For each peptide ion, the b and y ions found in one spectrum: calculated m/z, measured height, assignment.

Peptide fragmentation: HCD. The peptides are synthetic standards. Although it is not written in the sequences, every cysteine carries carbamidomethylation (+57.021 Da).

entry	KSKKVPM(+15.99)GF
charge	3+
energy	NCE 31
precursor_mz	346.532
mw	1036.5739
|m/z|Abundance|assignment|
|:---|:---|:---|
|166.086|1.00|y1|
|216.134|0.24|b2|
|223.108|0.21|y2|
|286.200|0.05|b5^2|
|344.229|0.16|b3|
|467.196|0.12|y4|
|472.324|0.06|b4|
|571.393|0.13|b5|

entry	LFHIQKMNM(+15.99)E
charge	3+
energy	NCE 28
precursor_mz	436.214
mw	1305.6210
|m/z|Abundance|assignment|
|:---|:---|:---|
|148.060|0.46|y1|
|261.160|0.09|b2|
|295.096|0.13|y2|
|398.219|1.00|b3|
|409.139|0.06|y3|
|449.752|0.04|b7^2|
|455.212|0.18|y7^2|
|511.303|0.11|b4|
|523.742|0.38|y8^2|
|540.179|0.04|y4|
|580.291|0.06|b9^2|
|597.276|0.56|y9^2|
|639.361|0.17|b5|
|668.274|0.16|y5|
|796.333|0.11|y6|
|909.417|0.30|y7|

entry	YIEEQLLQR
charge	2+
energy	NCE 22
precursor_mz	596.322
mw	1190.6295
|m/z|Abundance|assignment|
|:---|:---|:---|
|175.119|0.11|y1|
|277.155|0.54|b2|
|303.178|0.17|y2|
|329.206|0.01|y5^2|
|393.727|0.01|y6^2|
|406.197|0.13|b3|
|416.262|0.18|y3|
|458.248|0.07|y7^2|
|514.790|0.06|y8^2|
|529.346|0.14|y4|
|535.240|0.06|b4|
|657.404|0.16|y5|
|663.298|0.05|b5|
|776.383|0.07|b6|
|786.447|0.25|y6|
|889.467|0.05|b7|
|915.489|1.00|y7|
|1017.525|0.03|b8|
|1028.573|0.05|y8|

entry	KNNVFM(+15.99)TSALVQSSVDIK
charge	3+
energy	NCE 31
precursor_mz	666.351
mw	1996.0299
|m/z|Abundance|assignment|
|:---|:---|:---|
|147.113|0.45|y1|
|260.197|0.53|y2|
|375.224|0.20|y3|
|375.684|0.19|b6^2|
|456.257|0.23|b4|
|505.242|0.14|b9^2|
|561.324|0.23|y5|
|561.784|0.14|b10^2|
|603.325|0.31|b5|
|611.318|0.13|b11^2|
|648.356|0.80|y6|
|750.360|0.18|b6|
|776.415|0.92|y7|
|851.408|0.14|b7|
|875.483|1.00|y8|
|938.440|0.13|b8|
|988.567|0.37|y9|
|1009.477|0.72|b9|
|1122.561|0.45|b10|
|1221.630|0.09|b11|

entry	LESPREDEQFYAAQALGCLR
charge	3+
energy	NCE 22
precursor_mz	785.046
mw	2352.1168
|m/z|Abundance|assignment|
|:---|:---|:---|
|175.119|0.10|y1|
|243.134|0.01|b2|
|288.203|0.08|y2|
|330.166|0.05|b3|
|409.221|0.09|y7^2|
|444.740|0.07|y8^2|
|448.234|0.15|y3|
|480.258|0.03|y9^2|
|505.255|1.00|y4|
|542.749|0.12|b9^2|
|561.790|0.10|y10^2|
|616.283|0.30|b10^2|
|618.339|0.71|y5|
|635.324|0.03|y11^2|
|689.376|0.58|y6|
|697.815|0.36|b11^2|
|699.353|0.02|y12^2|
|733.333|0.45|b12^2|
|763.875|0.01|y13^2|
|768.852|0.35|b13^2|
|817.435|0.44|y7|
|827.389|0.02|b7|
|832.881|0.26|b14^2|
|868.400|0.61|b15^2|
|888.472|0.39|y8|
|924.942|0.14|b16^2|
|953.453|0.04|b17^2|
|956.432|0.04|b8|
|959.509|0.32|y9|
|1012.486|0.09|y17^2|
|1033.468|0.02|b18^2|
|1084.491|0.13|b9|
|1122.572|0.11|y10|
|1231.559|0.19|b10|
|1269.641|0.02|y11|
|1394.622|0.08|b11|
|1465.659|0.07|b12|
|1536.697|0.06|b13|

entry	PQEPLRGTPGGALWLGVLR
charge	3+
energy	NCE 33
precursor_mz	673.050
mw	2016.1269
|m/z|Abundance|assignment|
|:---|:---|:---|
|175.119|0.28|y1|
|226.119|0.71|b2|
|279.192|0.01|y5^2|
|288.203|0.05|y2|
|355.161|0.39|b3|
|361.203|0.02|b6^2|
|372.232|0.04|y6^2|
|387.271|0.04|y3|
|389.714|0.02|b7^2|
|428.774|0.02|y7^2|
|440.238|0.11|b8^2|
|444.293|0.86|y4|
|488.764|0.01|b9^2|
|517.275|0.04|b10^2|
|545.786|0.11|b11^2|
|557.377|0.80|y5|
|569.840|0.16|y11^2|
|581.304|0.37|b12^2|
|637.846|0.16|b13^2|
|721.399|0.01|b6|
|726.925|0.02|y14^2|
|730.886|0.06|b14^2|
|743.456|0.73|y6|
|778.421|0.02|b7|
|783.467|0.02|y15^2|
|787.428|0.13|b15^2|
|815.939|0.01|b16^2|
|831.994|1.00|y16^2|
|856.540|0.18|y7|
|865.473|0.02|b17^2|
|879.468|0.32|b8|
|896.515|0.89|y17^2|
|960.544|0.52|y18^2|
|984.599|0.06|y9|
|1033.542|0.03|b10|
|1041.620|0.10|y10|
|1090.564|0.05|b11|
|1138.673|0.13|y11|
|1161.601|0.18|b12|
|1274.685|0.17|b13|
|1296.742|0.02|y13|

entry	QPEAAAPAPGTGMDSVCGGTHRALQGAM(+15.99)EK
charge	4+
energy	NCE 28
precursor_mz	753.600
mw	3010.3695
|m/z|Abundance|assignment|
|:---|:---|:---|
|147.113|0.09|y1|
|212.099|0.05|y3^2|
|226.119|0.11|b2|
|355.161|0.05|b3|
|551.249|0.25|y5|
|568.273|0.28|b6|
|573.275|0.04|y16^3|
|655.298|0.04|y18^3|
|674.305|0.11|y19^3|
|686.344|0.21|y13^2|
|707.987|0.04|y20^3|
|736.362|0.41|b8|
|759.345|1.00|y22^3|
|766.359|0.36|y14^2|
|783.024|0.09|y23^3|
|792.392|0.04|y7|
|815.375|0.19|y24^3|
|815.893|0.09|y15^2|
|839.054|0.09|y25^3|
|859.409|0.31|y16^2|
|886.412|0.06|y27^3|
|916.923|0.22|y17^2|
|982.443|0.09|y18^2|
|1010.953|0.24|y19^2|
|1061.477|0.11|y20^2|
|1089.988|0.16|y21^2|
|1138.514|0.21|y22^2|